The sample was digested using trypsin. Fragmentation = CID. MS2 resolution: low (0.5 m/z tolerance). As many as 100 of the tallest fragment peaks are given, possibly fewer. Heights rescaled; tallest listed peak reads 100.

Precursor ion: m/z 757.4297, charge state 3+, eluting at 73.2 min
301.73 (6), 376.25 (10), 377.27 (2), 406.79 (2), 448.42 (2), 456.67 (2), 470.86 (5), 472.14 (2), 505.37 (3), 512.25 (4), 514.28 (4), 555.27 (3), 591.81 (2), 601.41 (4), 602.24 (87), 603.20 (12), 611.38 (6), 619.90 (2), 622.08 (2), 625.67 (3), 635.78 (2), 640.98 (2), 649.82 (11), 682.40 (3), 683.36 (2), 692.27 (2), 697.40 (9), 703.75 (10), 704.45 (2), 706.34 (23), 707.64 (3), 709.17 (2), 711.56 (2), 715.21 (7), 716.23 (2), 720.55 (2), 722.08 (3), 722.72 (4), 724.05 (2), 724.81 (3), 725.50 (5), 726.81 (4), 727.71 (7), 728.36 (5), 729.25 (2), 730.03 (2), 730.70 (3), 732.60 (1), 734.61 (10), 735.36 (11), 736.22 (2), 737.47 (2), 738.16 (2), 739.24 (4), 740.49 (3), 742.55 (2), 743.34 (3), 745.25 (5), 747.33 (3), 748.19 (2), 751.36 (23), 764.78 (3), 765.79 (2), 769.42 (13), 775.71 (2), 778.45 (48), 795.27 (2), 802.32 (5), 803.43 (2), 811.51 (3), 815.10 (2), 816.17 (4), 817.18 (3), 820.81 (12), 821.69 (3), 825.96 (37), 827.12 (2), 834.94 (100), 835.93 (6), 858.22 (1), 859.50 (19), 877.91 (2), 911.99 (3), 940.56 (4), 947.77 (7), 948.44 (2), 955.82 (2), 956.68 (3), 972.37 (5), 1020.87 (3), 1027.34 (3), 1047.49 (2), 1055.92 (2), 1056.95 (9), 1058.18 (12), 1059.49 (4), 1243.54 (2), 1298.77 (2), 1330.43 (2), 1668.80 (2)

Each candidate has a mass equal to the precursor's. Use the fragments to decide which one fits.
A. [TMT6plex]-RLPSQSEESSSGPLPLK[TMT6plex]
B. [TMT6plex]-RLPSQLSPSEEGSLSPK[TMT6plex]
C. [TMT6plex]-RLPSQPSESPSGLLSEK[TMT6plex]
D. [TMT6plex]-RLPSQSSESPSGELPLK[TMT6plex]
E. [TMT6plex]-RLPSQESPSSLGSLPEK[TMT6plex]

[TMT6plex]-RLPSQESPSSLGSLPEK[TMT6plex], option E. b and y ions matched in the spectrum: 14 for A, 8 for B, 8 for C, 10 for D and 27 for E.

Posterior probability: 0.99
Identified fragments: 301.73 y3++; 376.25 y1; 377.27 y1 13C; 470.86 b6++; 514.28 b7++; 602.24 y3; 603.20 y3 13C; 649.82 b10++; 697.40 b11-H2O++ or y4-H2O; 706.34 b11++; 715.21 y4; 716.23 y4 13C; 735.36 b12++; 751.36 prec-H2O+++; 769.42 b13-H2O++; 778.45 b13++; 802.32 y5; 803.43 y5 13C; 811.51 b5; 825.96 b14-H2O++; 834.94 b14++; 859.50 y6; 940.56 b6; 972.37 y7; 1027.34 b7; 1059.49 y8; 1243.54 y10; 1668.80 b14